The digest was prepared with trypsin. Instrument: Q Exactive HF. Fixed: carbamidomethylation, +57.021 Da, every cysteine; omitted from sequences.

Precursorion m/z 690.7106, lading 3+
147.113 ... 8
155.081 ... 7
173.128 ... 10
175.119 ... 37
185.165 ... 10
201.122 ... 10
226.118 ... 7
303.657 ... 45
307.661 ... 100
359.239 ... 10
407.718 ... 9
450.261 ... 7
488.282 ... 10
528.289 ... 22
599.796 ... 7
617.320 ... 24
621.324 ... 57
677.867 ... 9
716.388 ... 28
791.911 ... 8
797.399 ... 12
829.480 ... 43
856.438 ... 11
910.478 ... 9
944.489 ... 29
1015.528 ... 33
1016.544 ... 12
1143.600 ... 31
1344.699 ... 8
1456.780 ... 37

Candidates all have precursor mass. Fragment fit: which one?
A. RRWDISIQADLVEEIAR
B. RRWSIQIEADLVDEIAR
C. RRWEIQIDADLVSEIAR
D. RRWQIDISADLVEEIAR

A - RRWDISIQADLVEEIAR.

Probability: 99%
Peak assignments: 173.128 is int. IS-CO, 175.119 is y(1), 201.122 is int. IS, 307.661 is b(4)^2+, 359.239 is y(3), 407.718 is b(6)^2+, 488.282 is y(4), 528.289 is b(8)^2+, 617.320 is y(5), 621.324 is b(10)^2+, 677.867 is b(11)^2+, 716.388 is y(6), 791.911 is b(13)^2+, 797.399 is b(6)-NH3, 829.480 is y(7), 856.438 is b(14)^2+, 910.478 is b(7)-NH3, 944.489 is y(8), 1015.528 is y(9), 1143.600 is y(10), 1456.780 is y(13)